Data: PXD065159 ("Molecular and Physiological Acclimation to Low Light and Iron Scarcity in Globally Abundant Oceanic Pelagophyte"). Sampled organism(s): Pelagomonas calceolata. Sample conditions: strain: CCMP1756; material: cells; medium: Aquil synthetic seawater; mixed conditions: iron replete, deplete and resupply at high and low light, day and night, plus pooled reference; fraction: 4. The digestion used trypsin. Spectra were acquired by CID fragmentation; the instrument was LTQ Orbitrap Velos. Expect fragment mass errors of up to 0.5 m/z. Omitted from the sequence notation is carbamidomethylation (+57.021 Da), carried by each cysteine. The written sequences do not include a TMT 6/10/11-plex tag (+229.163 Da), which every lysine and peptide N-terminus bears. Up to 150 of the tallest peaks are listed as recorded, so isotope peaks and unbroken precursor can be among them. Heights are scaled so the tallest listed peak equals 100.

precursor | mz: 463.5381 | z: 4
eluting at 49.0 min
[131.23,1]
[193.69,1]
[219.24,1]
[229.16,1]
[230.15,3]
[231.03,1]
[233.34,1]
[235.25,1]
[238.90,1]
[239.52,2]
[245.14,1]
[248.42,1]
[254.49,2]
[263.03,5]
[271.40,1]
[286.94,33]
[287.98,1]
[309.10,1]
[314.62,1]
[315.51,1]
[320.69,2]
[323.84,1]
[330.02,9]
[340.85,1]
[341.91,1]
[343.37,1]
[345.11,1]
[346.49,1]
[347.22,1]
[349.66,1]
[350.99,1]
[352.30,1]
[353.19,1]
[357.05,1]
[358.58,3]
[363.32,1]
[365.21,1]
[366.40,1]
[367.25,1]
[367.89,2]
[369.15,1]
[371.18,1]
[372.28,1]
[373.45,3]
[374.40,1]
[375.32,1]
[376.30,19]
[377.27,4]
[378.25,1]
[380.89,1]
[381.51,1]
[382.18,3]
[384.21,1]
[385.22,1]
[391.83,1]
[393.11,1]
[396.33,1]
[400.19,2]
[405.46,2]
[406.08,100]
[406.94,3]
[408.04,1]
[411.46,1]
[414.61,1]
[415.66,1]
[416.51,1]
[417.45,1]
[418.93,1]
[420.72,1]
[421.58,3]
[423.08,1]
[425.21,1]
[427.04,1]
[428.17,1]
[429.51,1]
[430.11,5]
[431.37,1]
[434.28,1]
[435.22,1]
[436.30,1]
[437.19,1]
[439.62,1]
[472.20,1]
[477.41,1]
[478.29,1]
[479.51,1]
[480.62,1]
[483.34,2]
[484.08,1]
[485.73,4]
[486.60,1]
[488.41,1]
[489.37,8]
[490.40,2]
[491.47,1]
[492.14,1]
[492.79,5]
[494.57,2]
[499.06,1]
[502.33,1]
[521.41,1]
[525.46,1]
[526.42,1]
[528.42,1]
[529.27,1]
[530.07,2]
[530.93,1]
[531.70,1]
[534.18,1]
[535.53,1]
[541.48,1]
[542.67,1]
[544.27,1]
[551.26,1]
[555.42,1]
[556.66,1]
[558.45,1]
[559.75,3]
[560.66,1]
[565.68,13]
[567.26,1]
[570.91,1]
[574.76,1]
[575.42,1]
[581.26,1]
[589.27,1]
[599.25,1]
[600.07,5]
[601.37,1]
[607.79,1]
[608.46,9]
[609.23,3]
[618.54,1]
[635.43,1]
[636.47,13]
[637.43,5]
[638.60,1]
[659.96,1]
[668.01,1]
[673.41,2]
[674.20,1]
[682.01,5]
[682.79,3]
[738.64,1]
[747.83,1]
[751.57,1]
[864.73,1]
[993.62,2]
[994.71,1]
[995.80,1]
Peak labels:
376.30 → y1 +K
489.37 → y2 +L
636.47 → y3 +F
286.94 → b3+++ +RKD
494.57 → b4++ +E
330.02 → b4+++
608.46 → b6++ +ID
406.08 → b6+++
682.01 → b7++ +F
377.27 → y1 M+1
490.40 → y2 M+1
637.43 → y3 M+1
Hits:
1. RKDEIDFLK	high
Monoisotopic mass: 1850.1234 Da
Precursor error: -0.1 ppm
Matched intensity: 59%
Source protein: Dynein light chain (PECAL_1P30270, A0A8J2S909)
Order not fixed by the main ion series: R1-D3, I5-D6